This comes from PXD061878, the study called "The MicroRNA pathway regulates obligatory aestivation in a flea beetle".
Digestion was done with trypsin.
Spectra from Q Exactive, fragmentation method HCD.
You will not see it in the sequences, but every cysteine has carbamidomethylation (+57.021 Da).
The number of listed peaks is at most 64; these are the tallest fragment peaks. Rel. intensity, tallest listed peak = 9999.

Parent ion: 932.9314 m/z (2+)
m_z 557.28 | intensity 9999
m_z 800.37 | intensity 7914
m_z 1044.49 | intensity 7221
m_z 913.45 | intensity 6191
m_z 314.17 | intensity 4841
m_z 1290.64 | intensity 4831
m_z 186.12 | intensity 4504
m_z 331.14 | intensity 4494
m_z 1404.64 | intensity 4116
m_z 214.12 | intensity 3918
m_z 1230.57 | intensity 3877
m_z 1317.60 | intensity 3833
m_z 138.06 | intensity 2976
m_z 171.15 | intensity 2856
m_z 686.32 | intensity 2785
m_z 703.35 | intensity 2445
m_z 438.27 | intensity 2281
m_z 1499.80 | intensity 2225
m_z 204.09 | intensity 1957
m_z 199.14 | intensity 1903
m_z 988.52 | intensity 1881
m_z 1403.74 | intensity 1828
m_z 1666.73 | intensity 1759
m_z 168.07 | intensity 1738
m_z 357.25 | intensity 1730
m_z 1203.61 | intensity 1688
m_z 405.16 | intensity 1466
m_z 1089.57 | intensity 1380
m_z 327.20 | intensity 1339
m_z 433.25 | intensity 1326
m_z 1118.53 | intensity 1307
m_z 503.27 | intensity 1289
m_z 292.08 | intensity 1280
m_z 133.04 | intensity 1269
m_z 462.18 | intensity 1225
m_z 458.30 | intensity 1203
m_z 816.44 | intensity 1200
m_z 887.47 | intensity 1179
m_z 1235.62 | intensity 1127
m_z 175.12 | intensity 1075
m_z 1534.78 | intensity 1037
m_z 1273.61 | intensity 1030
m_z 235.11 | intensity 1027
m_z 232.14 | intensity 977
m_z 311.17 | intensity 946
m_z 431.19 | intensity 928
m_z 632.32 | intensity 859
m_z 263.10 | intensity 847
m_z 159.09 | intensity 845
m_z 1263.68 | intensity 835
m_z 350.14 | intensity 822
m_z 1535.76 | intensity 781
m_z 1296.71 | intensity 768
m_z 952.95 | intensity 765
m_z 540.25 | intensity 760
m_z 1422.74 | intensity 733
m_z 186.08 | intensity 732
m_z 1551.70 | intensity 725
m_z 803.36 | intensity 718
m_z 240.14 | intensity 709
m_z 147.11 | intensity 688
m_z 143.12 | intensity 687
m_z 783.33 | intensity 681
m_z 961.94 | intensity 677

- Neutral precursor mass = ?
  Evaluating 2 × (m/z − 1.00728) gives 1863.848 Da.

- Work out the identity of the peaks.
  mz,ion
175.12,y1 +R
232.14,y2 +G
557.28,y5 +PNN
686.32,y6 +E
800.37,y7 +N
913.45,y8 +I
1044.49,y9 +M
1230.57,y10 +W
1317.60,y11 +S
1404.64,y12 +S
1551.70,y13 +F
1666.73,y14 +D
199.14,b2 +VV
314.17,b3 +D
540.25,y5-NH3
783.33,y7-NH3
171.15,a2
235.11,int FS
263.10,int DF
350.14,int DFS
405.16,int SWM
159.09,imm. W

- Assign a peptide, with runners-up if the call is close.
  * VVDFSSWMINEPNNGR	fairly high, 90%

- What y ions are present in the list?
  y1, y2, y5, y6, y7, y8, y9, y10, y11, y12, y13 and y14.